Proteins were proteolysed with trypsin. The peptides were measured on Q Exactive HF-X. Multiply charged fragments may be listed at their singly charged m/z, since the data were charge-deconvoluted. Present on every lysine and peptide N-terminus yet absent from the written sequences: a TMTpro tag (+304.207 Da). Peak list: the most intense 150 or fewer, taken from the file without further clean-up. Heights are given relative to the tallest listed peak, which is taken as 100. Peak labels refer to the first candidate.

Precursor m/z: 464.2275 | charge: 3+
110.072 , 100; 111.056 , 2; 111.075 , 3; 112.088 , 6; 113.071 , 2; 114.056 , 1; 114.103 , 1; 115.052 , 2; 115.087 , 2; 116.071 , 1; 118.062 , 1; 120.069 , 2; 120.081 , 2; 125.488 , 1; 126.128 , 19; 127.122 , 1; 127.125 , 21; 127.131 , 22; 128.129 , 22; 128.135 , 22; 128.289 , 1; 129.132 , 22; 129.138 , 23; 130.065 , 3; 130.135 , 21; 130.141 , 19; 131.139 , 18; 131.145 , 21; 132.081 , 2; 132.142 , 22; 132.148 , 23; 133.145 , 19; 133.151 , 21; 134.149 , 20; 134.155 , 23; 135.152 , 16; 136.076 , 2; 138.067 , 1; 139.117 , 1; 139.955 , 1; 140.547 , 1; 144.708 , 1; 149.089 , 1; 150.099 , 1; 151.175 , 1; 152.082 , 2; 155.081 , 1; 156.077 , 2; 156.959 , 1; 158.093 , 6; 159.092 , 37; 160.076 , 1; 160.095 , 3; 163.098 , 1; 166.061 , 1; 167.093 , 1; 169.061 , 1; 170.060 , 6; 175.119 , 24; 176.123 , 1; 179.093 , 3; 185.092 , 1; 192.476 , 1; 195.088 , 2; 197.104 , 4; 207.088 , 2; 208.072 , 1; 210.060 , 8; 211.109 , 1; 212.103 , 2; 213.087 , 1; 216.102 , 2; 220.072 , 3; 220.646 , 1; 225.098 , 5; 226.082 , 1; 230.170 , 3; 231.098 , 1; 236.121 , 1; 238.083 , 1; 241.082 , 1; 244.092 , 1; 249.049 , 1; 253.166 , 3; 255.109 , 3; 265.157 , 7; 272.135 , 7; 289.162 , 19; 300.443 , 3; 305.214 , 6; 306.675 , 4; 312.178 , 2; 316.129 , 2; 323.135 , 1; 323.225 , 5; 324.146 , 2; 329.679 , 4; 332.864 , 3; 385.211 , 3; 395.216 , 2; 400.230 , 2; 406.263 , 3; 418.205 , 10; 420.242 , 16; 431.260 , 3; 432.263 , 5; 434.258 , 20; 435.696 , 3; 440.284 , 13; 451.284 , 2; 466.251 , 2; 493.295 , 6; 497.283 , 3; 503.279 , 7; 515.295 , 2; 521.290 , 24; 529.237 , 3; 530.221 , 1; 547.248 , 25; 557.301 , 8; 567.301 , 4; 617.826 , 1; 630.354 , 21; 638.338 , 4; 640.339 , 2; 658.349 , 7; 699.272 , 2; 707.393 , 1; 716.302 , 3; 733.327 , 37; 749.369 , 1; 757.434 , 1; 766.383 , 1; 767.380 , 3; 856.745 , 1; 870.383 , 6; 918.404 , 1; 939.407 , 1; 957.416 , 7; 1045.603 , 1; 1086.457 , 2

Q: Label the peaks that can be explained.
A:
175.119 → y1 +R
289.162 → y2 +N
418.205 → y3 +E
547.248 → y4 +E
733.327 → y5 +W
870.383 → y6 +H
435.696 → y6++
957.416 → y7 +S
434.258 → b1 +E
521.290 → b2 +S
658.349 → b3 +H
329.679 → b3++
158.093 → y1-NH3
272.135 → y2-NH3
529.237 → y4-H2O
530.221 → y4-NH3
716.302 → y5-NH3
939.407 → y7-H2O
503.279 → b2-H2O
640.339 → b3-H2O
406.263 → a1
493.295 → a2
630.354 → a3
197.104 → SH-CO internal
207.088 → SH-H2O internal
225.098 → SH internal
226.082 → EN-H2O internal
244.092 → EN internal
316.129 → WE internal
324.146 → HW internal
110.072 → immonium H
112.088 → immonium R-NH3
159.092 → immonium W
305.214 → tag ion
126.128 → reporter ion
127.122 → reporter ion
127.125 → reporter ion
127.131 → reporter ion
128.129 → reporter ion
128.135 → reporter ion
129.132 → reporter ion
129.138 → reporter ion
130.135 → reporter ion
130.141 → reporter ion
131.139 → reporter ion
131.145 → reporter ion
132.142 → reporter ion
132.148 → reporter ion
133.145 → reporter ion
133.151 → reporter ion
134.149 → reporter ion
134.155 → reporter ion
135.152 → reporter ion
111.075 → immonium H 13C
160.095 → immonium W 13C
176.123 → y1 13C

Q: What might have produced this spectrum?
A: ESHWEENR
ID confidence: 0.99
Alternatives: none found

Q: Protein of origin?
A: Protein SCAF11 (SCAF11, Q99590), residues 1044 to 1051.

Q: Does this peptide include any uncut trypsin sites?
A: Missed cleavages: none.

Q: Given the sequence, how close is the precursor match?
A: From the calculated m/z, 464.2272, an error of +0.6 ppm follows.